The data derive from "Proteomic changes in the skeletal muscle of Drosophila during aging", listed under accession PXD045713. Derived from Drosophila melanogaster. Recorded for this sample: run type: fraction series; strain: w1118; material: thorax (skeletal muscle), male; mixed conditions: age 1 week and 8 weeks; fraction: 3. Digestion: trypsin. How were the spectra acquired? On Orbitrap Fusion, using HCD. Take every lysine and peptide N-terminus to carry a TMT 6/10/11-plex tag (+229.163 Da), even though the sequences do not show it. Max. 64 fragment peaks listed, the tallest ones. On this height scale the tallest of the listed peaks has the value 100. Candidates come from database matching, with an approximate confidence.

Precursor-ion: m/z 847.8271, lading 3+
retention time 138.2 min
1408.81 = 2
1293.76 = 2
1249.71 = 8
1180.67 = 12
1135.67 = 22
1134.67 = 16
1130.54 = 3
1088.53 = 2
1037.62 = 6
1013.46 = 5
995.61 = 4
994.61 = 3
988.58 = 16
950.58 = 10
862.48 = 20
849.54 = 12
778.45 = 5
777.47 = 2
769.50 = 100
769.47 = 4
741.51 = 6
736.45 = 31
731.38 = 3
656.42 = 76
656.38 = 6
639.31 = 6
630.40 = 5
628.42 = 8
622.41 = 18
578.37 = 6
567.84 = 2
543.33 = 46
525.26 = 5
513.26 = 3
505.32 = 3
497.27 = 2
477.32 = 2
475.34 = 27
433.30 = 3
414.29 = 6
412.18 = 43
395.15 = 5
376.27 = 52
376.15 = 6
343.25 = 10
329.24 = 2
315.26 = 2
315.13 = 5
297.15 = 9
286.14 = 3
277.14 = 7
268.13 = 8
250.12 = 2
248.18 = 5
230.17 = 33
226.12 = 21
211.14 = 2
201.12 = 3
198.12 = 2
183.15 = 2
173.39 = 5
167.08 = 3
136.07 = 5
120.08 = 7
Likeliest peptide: LAEIIPQADINPSTLNFVK (99%)
Formula: C111[13C]8H195N25[15N]2O33
Precursor mass error: -1.0 ppm
Share of listed intensity explained: 81%
Bond coverage: 16 of 18
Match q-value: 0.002
Precursor neutral mass: 2540.459 Da
Ion assignments:
769.50: b5
656.42: b4
376.27: y1
543.33: b3
412.18: PQAD internal
230.17: cleaved tag
736.45: y4
475.34: y2
1135.67: y8 isotope
226.12: PQ internal
622.41: y3
1134.67: y8
1180.67: b9
849.54: y5
950.58: y6
343.25: b1
297.15: PQA internal
268.13: PST-H2O internal
628.42: a4
120.08: immonium F
741.51: a5
414.29: b2
639.31: PQADIN internal
1037.62: y7
525.26: PQADI internal
315.13: QAD internal
513.26: PSTLN internal
994.61: b7
286.14: PST internal
1293.76: b10
183.15: IP-CO internal
567.84: y8++
315.26: a1
211.14: IP internal
198.12: PQ-CO internal